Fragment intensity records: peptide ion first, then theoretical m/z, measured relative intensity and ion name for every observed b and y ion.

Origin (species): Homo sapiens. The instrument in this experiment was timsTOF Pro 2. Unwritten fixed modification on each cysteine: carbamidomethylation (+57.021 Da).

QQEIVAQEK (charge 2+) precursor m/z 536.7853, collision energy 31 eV
(276.16 100) = y2
(386.17 88) = b3
(404.21 78) = y3
(475.25 55) = y4
(574.32 41) = y5
(598.32 35) = b5
(687.40 52) = y6
(816.45 52) = y7

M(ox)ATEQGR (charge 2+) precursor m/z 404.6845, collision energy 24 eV
(219.08 69) = b2
(232.14 29) = y2
(320.13 8) = b3
(360.20 28) = y3
(489.24 100) = y4
(590.29 50) = y5
(661.33 49) = y6

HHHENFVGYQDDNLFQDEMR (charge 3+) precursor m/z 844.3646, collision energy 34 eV
(275.13 20) = b2
(306.16 42) = y2
(328.14 78) = b5++
(401.67 76) = b6++
(412.18 23) = b3
(413.18 9) = y6++
(435.20 37) = y3
(451.21 57) = b7++
(469.72 51) = y7++
(479.72 77) = b8++
(541.23 41) = b4
(550.23 43) = y4
(561.25 100) = b9++
(625.28 54) = b10++
(655.27 47) = b5
(678.29 71) = y5
(682.79 51) = b11++
(705.80 76) = y11++
(740.31 57) = b12++
(787.33 42) = y12++
(797.33 81) = b13++
(802.34 19) = b6
(815.84 46) = y13++
(825.36 46) = y6
(853.87 33) = b14++
(865.38 48) = y14++
(901.41 48) = b7
(927.40 42) = b15++
(938.44 30) = y7
(958.43 28) = b8
(991.43 35) = b16++
(995.93 86) = y16++
(1121.49 9) = b9
(1167.51 32) = y9
(1197.51 21) = y19++
(1282.54 30) = y10
(1410.60 10) = y11

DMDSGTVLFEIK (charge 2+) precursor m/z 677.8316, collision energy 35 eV
(247.07 34) = b2
(260.20 78) = y2
(362.10 52) = b3
(389.24 63) = y3
(449.13 46) = b4
(506.16 57) = b5
(536.31 46) = y4
(607.20 25) = b6
(649.39 100) = y5
(706.27 33) = b7
(748.46 39) = y6
(849.51 64) = y7
(906.53 42) = y8
(993.56 35) = y9
(1108.59 43) = y10

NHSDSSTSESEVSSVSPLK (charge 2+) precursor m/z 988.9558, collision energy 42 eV
(357.25 27) = y3
(444.28 13) = y4
(454.17 46) = b4
(541.20 100) = b5
(628.23 47) = b6
(717.41 34) = y7
(729.28 47) = b7
(816.48 12) = y8
(1436.71 48) = y14

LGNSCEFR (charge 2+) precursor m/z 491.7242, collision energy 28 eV
(285.16 18) = b3
(322.19 37) = y2
(372.19 19) = b4
(451.23 64) = y3
(611.26 60) = y4
(698.29 100) = y5
(812.34 46) = y6
(869.36 70) = y7

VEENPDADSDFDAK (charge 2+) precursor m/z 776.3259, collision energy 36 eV
(333.18 79) = y3
(358.16 64) = b3
(472.20 94) = b4
(480.25 100) = y4
(682.30 64) = y6
(755.32 85) = b7
(797.33 55) = y7
(870.35 49) = b8
(1080.45 30) = y10
(1323.53 28) = y12

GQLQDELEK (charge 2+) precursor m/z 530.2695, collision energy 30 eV
(299.17 49) = b3
(389.24 40) = y3
(427.23 37) = b4
(518.28 16) = y4
(633.31 65) = y5
(761.37 100) = y6
(874.45 56) = y7

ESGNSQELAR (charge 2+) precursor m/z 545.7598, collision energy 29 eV
(246.16 88) = y2
(359.24 54) = y3
(388.15 45) = b4
(475.18 37) = b5
(488.28 97) = y4
(616.34 66) = y5
(703.37 100) = y6
(817.42 48) = y7
(845.36 9) = b8
(874.44 44) = y8
(961.47 16) = y9

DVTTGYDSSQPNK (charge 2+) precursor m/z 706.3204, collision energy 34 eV
(215.10 98) = b2
(261.16 45) = y2
(316.15 74) = b3
(358.21 100) = y3
(417.20 32) = b4
(474.22 51) = b5
(486.27 26) = y4
(573.30 27) = y5
(660.33 25) = y6
(775.36 56) = y7
(839.34 25) = b8
(926.37 27) = b9
(938.42 51) = y8
(995.44 49) = y9
(1096.49 52) = y10
(1197.54 32) = y11

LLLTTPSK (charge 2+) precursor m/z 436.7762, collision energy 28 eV
(227.18 16) = b2
(234.14 32) = y2
(331.20 100) = y3
(432.25 31) = y4
(441.31 9) = b4
(533.29 42) = y5
(646.38 60) = y6
(759.46 28) = y7